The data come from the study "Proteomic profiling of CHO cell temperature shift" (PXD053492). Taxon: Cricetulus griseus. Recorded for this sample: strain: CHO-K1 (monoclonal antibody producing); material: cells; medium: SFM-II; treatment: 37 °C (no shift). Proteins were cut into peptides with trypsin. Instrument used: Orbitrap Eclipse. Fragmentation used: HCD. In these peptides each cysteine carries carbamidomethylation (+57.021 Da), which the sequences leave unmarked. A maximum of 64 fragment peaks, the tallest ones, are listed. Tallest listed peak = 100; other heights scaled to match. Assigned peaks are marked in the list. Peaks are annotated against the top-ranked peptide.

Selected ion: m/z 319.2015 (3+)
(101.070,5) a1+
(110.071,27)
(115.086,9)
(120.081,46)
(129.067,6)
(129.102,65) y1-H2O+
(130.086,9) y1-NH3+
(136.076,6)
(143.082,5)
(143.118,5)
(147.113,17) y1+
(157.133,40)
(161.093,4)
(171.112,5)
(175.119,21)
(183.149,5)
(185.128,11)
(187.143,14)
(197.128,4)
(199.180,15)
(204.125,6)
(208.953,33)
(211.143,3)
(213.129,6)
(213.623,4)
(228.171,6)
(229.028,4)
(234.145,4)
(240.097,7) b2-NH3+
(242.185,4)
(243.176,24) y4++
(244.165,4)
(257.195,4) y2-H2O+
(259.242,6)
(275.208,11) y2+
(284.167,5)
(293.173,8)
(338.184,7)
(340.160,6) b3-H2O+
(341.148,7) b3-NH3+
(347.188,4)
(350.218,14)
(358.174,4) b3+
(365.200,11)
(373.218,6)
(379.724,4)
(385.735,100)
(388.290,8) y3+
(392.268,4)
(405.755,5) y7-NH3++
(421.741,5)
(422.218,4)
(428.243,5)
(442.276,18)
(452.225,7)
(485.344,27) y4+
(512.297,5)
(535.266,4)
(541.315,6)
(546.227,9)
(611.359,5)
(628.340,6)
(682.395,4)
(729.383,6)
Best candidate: QQTIPLKK 0.99
Mods: none | Mass error: -3.7 ppm | Matched intensity: 26% | Backbone bonds with an ion: 5 of 7 | Neutral mass: 954.583 Da | Residues the ladder does not order: Q1-T3